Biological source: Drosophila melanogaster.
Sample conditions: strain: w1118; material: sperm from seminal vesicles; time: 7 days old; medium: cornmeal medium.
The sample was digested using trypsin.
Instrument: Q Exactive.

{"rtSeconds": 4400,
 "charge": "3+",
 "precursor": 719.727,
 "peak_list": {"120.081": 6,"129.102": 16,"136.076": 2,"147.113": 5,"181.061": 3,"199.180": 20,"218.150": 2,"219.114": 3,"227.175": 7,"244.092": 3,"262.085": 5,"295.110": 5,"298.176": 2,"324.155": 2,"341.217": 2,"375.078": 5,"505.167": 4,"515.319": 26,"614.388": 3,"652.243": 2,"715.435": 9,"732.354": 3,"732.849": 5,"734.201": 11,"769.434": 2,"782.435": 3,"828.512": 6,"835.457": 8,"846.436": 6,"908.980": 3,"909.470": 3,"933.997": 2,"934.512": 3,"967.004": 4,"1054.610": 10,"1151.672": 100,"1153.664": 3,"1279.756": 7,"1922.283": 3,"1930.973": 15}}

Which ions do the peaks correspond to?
{"y11": 1151.67, "y5": 515.32, "a2": 199.18, "y1-H2O": 129.10, "y17": 1930.97, "y10": 1054.61, "y7": 715.44, "y15(2+)": 835.46, "y12": 1279.76, "b2": 227.18, "y8": 828.51, "Imm-F": 120.08, "y1": 147.11, "internal-NM(+15.99)": 262.09, "internal-NM(+15.99)DQ": 505.17, "internal-DQ": 244.09, "y16(2+)": 908.98, "y6": 614.39, "internal-PPE": 324.16, "y2": 218.15, "y14-NH3(2+)": 769.43, "internal-TVP": 298.18, "b3": 341.22}

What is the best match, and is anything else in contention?
LLNM(+15.99)DQFKPPELTVPSLAK [firm, 99%]

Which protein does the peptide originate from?
Cilia- and flagella-associated protein 43 (Dmel\CG17687, Q9VU57), residues 960 to 978.

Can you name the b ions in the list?
b2 and b3.